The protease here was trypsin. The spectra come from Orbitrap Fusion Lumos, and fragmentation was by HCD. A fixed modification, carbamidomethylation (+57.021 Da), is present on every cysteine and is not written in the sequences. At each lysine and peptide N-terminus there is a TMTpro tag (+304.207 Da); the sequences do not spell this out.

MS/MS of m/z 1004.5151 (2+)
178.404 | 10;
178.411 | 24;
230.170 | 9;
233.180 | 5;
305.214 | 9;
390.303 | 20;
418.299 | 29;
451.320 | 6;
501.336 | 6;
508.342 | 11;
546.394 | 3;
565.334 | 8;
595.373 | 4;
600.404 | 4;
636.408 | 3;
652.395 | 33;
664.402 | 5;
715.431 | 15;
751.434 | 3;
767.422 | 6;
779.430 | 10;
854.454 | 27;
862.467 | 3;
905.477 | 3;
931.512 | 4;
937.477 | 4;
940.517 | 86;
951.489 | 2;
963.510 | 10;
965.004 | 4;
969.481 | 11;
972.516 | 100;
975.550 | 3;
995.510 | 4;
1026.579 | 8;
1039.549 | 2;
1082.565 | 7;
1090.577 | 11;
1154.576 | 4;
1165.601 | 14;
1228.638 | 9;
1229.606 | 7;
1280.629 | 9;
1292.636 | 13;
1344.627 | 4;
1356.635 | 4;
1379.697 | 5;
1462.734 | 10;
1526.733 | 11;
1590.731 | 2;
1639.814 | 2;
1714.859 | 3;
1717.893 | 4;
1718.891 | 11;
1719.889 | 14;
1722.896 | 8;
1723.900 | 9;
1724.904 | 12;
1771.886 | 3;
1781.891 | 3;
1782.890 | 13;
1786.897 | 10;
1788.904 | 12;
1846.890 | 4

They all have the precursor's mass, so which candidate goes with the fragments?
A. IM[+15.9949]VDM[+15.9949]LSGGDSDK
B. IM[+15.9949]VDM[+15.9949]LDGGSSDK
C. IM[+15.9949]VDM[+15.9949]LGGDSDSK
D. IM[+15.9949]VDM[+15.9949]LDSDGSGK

Answer D: IM[+15.9949]VDM[+15.9949]LDSDGSGK.

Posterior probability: 0.99
Marked peaks:
305.214	cleaved tag
390.303	a1
418.299	b1
451.320	y1
501.336	b2-CH4SO
508.342	y2
565.334	b2
595.373	y3
600.404	b3-CH4SO
636.408	a3
652.395	y4
664.402	b3
715.431	b4-CH4SO
751.434	a4
767.422	y5
779.430	b4
854.454	y6
862.467	b5-CH4SO
969.481	y7
972.516	parent-CH4SO^2+
975.550	b6-CH4SO
995.510	parent-H2O^2+
1039.549	b6
1082.565	y8
1090.577	b7-CH4SO
1154.576	b7
1165.601	y9-CH4SO
1229.606	y9
1280.629	y10-CH4SO
1292.636	b9-CH4SO
1344.627	y10
1356.635	b9
1379.697	y11-CH4SO
1526.733	y12-CH4SO
1590.731	y12